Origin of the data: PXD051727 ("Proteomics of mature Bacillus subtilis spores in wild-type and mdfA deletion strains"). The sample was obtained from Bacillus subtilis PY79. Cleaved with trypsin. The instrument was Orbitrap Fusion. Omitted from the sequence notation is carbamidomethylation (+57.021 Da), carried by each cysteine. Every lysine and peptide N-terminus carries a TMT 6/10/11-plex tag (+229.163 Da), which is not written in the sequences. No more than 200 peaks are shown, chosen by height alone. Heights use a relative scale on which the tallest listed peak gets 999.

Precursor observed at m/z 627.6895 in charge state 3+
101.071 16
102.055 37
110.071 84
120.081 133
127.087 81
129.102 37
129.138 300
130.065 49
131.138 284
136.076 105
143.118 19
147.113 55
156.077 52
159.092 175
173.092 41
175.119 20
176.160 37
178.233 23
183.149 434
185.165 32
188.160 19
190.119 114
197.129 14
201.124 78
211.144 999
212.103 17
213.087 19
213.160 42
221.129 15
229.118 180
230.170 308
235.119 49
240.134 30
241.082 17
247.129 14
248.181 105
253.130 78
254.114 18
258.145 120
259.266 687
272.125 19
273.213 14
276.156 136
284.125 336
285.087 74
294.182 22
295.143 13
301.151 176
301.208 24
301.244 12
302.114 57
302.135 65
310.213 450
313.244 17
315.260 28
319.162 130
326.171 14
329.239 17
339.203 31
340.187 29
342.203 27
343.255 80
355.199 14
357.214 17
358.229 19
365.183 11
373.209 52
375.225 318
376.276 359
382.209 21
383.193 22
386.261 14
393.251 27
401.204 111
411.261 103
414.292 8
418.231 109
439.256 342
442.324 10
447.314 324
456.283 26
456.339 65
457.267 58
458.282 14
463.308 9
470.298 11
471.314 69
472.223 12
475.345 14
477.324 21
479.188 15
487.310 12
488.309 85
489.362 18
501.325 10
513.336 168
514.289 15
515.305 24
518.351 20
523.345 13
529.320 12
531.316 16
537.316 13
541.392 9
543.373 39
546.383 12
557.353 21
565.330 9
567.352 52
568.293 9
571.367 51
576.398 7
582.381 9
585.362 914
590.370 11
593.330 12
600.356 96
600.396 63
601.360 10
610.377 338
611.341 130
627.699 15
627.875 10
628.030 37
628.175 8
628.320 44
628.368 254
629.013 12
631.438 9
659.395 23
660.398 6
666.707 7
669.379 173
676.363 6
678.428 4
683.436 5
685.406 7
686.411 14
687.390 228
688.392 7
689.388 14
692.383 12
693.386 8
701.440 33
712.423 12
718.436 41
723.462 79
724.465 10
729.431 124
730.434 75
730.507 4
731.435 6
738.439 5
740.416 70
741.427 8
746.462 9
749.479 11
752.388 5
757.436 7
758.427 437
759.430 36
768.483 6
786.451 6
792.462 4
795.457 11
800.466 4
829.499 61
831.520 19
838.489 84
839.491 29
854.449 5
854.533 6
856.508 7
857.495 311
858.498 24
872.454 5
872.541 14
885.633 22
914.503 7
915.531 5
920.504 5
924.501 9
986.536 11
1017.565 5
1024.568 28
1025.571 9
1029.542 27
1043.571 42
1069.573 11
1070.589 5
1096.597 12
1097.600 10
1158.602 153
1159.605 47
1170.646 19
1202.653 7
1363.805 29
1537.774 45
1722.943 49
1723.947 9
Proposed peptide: AGLESAVWDIYAK (0.99)
Modified residues: only the fixed ones
Chemical formula: C82[13C]8H139N17[15N]2O24
Theoretical neutral mass: 1880.0449 Da
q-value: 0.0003
From protein: o-succinylbenzoate synthase (menC, O34514)
Measured neutral mass: 1880.047 Da
Peak labels: 102.055 [imm. E], 129.138 [tag reporter], 131.138 [tag reporter], 136.076 [imm. Y], 159.092 [imm. W], 230.170 [whole tag], 240.134 [internal-SAV-H2O], 258.145 [internal-SAV], 273.213 [a1], 301.208 [b1], 358.229 [b2], 376.276 [y1], 401.204 [internal-LESA], 447.314 [y2], 471.314 [b3], 472.223 [internal-AVWD], 600.356 [b4], 601.360 [b4 13C], 610.377 [y3], 659.395 [a5], 660.398 [a5 13C], 669.379 [b5-H2O], 687.390 [b5], 688.392 [b5 13C], 723.462 [y4], 724.465 [y4 13C], 730.434 [a6], 731.435 [a6 13C], 740.416 [b6-H2O], 758.427 [b6], 759.430 [b6 13C], 829.499 [a7], 838.489 [y5], 839.491 [y5 13C], 857.495 [b7], 858.498 [b7 13C], 1024.568 [y6], 1025.571 [y6 13C], 1043.571 [b8], 1158.602 [b9], 1159.605 [b9 13C]